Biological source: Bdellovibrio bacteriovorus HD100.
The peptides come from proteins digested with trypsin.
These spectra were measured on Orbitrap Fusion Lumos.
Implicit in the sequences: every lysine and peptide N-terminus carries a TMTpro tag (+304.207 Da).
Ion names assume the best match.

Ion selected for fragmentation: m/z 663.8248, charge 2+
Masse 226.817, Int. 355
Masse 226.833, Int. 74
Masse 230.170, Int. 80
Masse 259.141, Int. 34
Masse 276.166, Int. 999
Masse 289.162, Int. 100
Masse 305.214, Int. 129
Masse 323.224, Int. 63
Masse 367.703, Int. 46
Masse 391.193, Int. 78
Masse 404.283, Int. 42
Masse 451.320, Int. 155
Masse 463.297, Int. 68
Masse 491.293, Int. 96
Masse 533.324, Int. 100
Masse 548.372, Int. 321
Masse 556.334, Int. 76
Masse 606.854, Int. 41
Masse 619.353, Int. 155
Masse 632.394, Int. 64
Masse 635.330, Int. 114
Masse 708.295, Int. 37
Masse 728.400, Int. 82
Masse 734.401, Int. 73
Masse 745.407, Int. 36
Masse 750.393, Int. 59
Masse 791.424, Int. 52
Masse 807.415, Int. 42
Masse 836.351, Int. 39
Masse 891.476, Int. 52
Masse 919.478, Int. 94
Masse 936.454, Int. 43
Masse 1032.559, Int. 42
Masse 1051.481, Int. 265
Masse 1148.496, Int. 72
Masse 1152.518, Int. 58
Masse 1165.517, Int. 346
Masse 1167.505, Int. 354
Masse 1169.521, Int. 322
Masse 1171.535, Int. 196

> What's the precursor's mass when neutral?
Taking the proton mass 1.00728 off the m/z and then multiplying by 2 gives 1325.635 Da.

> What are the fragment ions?
276.17 y2, 391.19 y3, 708.30 y6, 836.35 y7, 491.29 b1, 619.35 b2, 750.39 b3, 807.42 b4, 936.45 b5, 1051.48 b6, 1152.52 b7, 259.14 y2-17, 463.30 a1, 305.21 cleaved tag

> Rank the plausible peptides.
1) WQMGEDTR (99%)